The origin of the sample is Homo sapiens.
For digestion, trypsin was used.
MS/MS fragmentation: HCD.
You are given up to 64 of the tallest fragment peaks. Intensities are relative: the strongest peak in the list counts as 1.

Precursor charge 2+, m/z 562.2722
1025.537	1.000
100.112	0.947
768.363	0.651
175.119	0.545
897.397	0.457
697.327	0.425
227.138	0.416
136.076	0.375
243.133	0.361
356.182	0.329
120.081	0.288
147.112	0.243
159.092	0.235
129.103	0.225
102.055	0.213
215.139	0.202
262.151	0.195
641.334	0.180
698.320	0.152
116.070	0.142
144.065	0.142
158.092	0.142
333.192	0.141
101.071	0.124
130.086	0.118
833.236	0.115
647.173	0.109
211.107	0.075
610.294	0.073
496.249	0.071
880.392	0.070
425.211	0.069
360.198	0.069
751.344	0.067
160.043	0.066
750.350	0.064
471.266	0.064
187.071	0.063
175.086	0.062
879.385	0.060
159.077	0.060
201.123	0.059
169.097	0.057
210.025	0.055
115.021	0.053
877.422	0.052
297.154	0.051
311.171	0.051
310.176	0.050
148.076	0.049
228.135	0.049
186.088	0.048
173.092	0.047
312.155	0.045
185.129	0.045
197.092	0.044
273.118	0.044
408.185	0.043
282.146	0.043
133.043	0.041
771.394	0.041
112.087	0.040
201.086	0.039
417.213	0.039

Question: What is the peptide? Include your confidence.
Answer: [Acetyl]-AIEASNAYSR - 99%

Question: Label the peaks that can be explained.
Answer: y7 (768.363), y1 (175.119), y8 (897.397), y6 (697.327), b2 (227.138), immonium Y (136.076), b3 (356.182), immonium E (102.055), y2 (262.151), y1-NH3 (158.092), y5 (610.294), y4 (496.249), y3 (425.211), y7-NH3 (751.344), y7-H2O (750.350), y8-H2O (879.385), internal ASN (273.118), y3-NH3 (408.185), immonium R-NH3 (112.087)

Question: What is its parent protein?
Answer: Laminin subunit alpha-5 (LAMA5, O15230), residues 2518 to 2527.